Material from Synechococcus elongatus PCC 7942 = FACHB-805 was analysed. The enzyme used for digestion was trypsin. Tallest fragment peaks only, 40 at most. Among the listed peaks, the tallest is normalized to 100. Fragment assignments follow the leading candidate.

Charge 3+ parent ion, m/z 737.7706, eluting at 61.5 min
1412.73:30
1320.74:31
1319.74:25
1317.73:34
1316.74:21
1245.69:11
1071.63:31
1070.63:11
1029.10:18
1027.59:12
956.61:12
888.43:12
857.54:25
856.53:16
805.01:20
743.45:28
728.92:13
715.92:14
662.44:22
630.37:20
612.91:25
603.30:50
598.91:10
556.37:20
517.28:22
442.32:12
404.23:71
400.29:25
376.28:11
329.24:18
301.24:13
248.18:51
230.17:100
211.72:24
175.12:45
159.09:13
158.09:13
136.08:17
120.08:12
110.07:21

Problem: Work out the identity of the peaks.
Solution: 175.12 = y1, 603.30 = y4, 888.43 = y7, 1412.73 = y13, 329.24 = b1, 442.32 = b2, 400.29 = b3^2+, 556.37 = b7^2+, 612.91 = b8^2+, 662.44 = b9^2+, 805.01 = b12^2+, 158.09 = y1-NH3, 301.24 = a1, 159.09 = W immonium, 230.17 = intact tag

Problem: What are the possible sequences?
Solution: [TMT6plex]-VLK[TMT6plex]PGGTLVVADWNQR (confident, 99%)
Likely interfering peptide: [TMT6plex]-GTELLLVDTAGR (2+), giving 404.23 = y4, 517.28 = b3, 630.37 = b4, 743.45 = b5, 856.53 = b6, 1070.63 = b8